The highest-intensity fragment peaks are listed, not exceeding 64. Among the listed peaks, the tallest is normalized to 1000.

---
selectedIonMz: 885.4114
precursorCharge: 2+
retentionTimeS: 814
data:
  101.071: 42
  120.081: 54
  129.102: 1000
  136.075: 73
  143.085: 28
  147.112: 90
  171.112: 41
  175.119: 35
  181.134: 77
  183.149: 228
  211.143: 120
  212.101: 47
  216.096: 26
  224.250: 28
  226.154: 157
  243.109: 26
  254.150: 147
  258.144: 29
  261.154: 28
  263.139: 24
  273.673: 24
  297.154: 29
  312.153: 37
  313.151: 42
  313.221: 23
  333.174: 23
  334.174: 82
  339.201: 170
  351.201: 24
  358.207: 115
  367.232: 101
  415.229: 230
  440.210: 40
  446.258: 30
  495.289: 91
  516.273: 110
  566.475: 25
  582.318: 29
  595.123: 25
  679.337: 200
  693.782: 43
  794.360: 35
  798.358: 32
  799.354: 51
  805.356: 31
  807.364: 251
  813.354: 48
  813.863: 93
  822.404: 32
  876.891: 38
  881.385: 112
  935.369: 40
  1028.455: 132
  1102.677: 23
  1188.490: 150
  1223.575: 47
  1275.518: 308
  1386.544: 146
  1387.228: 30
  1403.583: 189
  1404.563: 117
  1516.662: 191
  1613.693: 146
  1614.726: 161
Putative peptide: [Carbamidomethyl]-VPLQSC[Carbamidomethyl]FSDYTGPNK [80%]
Precursor neutral mass: 1768.808 Da
Ion assignments: 101.071 imm. Q; 120.081 imm. F; 129.102 a1; 136.075 imm. Y; 147.112 y1; 183.149 internal PL-28; 211.143 internal PL; 212.101 internal PN; 216.096 internal QS; 226.154 a2; 254.150 b2; 261.154 y2; 339.201 internal PLQ; 358.207 y3; 367.232 b3; 415.229 y4; 495.289 b4; 516.273 y5; 582.318 b5; 679.337 y6; 693.782 y12-17(2+); 794.360 y7; 798.358 y14-18(2+); 807.364 y14(2+); 876.891 prec-17(2+); 881.385 y8; 1028.455 y9; 1188.490 y10; 1275.518 y11; 1386.544 y12-17; 1403.583 y12; 1516.662 y13; 1613.693 y14

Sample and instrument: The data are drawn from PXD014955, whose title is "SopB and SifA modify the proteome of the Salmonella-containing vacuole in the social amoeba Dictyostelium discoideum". Organisms in this study: Dictyostelium discoideum and Salmonella enterica subsp. enterica serovar Typhimurium str. 14028S. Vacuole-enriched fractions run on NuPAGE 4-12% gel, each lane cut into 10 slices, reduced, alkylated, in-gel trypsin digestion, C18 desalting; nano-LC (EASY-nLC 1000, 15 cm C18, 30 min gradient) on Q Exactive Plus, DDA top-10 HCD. The sample: fraction: gel slice 7. The digesting enzyme was trypsin. Precursor fragmentation: HCD.